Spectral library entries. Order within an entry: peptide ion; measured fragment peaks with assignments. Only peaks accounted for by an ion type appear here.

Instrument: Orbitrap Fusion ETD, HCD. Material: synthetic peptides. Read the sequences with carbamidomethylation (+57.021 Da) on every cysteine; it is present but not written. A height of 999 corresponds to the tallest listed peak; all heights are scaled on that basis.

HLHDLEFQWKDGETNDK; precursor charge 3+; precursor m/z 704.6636
110.071	579	Imm-H
120.081	207	Imm-F
129.102	477	y1-H2O
130.086	156	y1-NH3
147.113	260	y1
159.092	294	Imm-W
223.155	748	a2
251.150	999	b2
262.139	166	y2
370.197	152	b3-H2O
373.185	173	b6(2+)
376.181	133	y3
477.233	184	y4
495.218	152	internal HDLE
503.236	142	b4
616.317	115	b5
663.292	324	y6
684.312	138	y11(2+)
698.994	173	prec-NH3(3+)
745.361	335	b6
761.300	110	y7-NH3
778.318	533	y7
862.890	202	y14(2+)
892.437	195	b7
906.420	331	y8
922.911	152	y15-NH3(2+)
931.424	713	y15(2+)
1020.496	224	b8
1092.496	323	y9
Assignment confidence: 99%

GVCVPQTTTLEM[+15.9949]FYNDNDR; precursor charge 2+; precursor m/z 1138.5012
129.102	66	a2
133.043	299	Imm-C(cam)
157.097	83	b2
175.119	85	y1
198.124	29	internal PQ-CO
226.118	491	internal PQ
232.111	147	internal VC-CO
260.106	56	internal VC
289.133	62	a3
290.144	45	y2
309.155	43	internal PQT-H2O
317.127	999	b3
325.187	280	internal VPQ
327.166	132	internal PQT
387.160	22	y3-NH3
388.203	47	a4
404.188	149	y3
416.193	71	b4
428.211	41	internal PQTT
519.215	50	y4
529.262	15	internal PQTTT
633.256	112	y5
796.318	130	y6
898.909	81	y15-CH4SO(2+)
921.894	41	y15-H2O(2+)
922.398	123	y15-NH3(2+)
930.902	198	y15(2+)
931.409	269	y15(2+)+i
943.389	136	y7
980.434	25	y16(2+)
1026.434	63	y8-CH4SO
1027.422	34	y8-CH4SO+i
1090.428	99	y8
1155.471	90	y9-CH4SO
1219.468	98	y9
1268.536	35	y10-CH4SO
1269.552	36	y10-CH4SO+i
1332.554	59	y10
1369.597	58	y11-CH4SO
1433.610	58	y11
1534.646	56	y12
1571.677	40	y13-CH4SO
1635.690	59	y13
1796.821	124	y15-CH4SO
1797.799	129	y15-CH4SO+i
1860.800	95	y15
1861.786	130	y15+i
Assignment confidence: 99%

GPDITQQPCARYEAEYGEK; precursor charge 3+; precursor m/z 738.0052
101.071	28	Imm-Q
127.087	256	a2
129.102	86	y1-H2O
130.086	51	y1-NH3
136.075	35	Imm-Y
147.113	111	y1
155.081	167	b2
213.086	132	internal PD
230.113	122	internal TQ
252.097	34	b3-H2O
257.124	39	internal QQ
258.145	47	y2-H2O
270.108	846	b3
276.155	39	y2
326.172	34	internal PDI
333.176	148	y3
355.198	405	a4
358.171	55	internal TQQ
383.192	85	b4
456.244	40	a5
466.228	34	b5-H2O
484.240	37	b5
496.241	205	y4
594.283	37	b6-H2O
625.281	44	y5
688.303	20	y11(2+)
696.320	53	y6
718.996	41	y18(3+)
719.329	80	y18(3+)+i
728.310	40	y12-NH3(2+)
732.331	45	prec-NH3(3+)
740.363	19	b7
791.849	83	y13-H2O(2+)
792.345	258	y13-NH3(2+)
800.855	204	y13(2+)
855.879	53	y14-H2O(2+)
856.375	180	y14-NH3(2+)
864.887	279	y14(2+)
906.402	40	y15-H2O(2+)
906.900	84	y15-NH3(2+)
915.409	999	y15(2+)
971.950	240	y16(2+)
1020.951	40	y17-NH3(2+)
1029.466	270	y17(2+)
1472.651	119	y12
Assignment confidence: 99%

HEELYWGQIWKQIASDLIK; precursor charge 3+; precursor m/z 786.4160
110.071	999	Imm-H
129.102	555	y1-H2O
130.086	291	y1-NH3
147.113	670	y1
159.092	618	Imm-W
239.115	319	a2
249.098	237	b2-H2O
260.197	387	y2
267.108	905	b2
315.181	206	y6-NH3(2+)
372.170	79	internal EEL
373.282	219	y3
378.141	213	b3-H2O
396.151	247	b3
508.309	151	y9(2+)
509.234	360	b4
575.339	180	y5
601.350	233	y10(2+)
644.304	65	a5
646.377	385	y6
672.296	647	b5
750.432	238	y13(2+)
759.465	374	y7
780.416	178	prec-H2O(3+)
780.743	301	prec-NH3(3+)
791.379	71	b12-NH3(2+)
799.891	418	b12(2+)
843.475	255	y14(2+)
856.430	237	b13(2+)
858.375	387	b6
869.511	257	y8-H2O
870.495	328	y8-NH3
887.517	705	y8
891.961	126	b14(2+)
915.397	183	b7
924.999	299	y15(2+)
981.539	195	y16(2+)
983.977	87	b16-H2O(2+)
984.478	148	b16-NH3(2+)
992.977	859	b16(2+)
1015.620	509	y9
1043.455	898	b8
1046.066	738	y17(2+)
1049.517	210	b17(2+)
1102.070	66	y18-NH3(2+)
1110.596	632	y18(2+)
1128.552	146	a9
1156.546	678	b9
1201.688	434	y10
1314.777	148	y11
1342.611	164	b10
Assignment confidence: 99%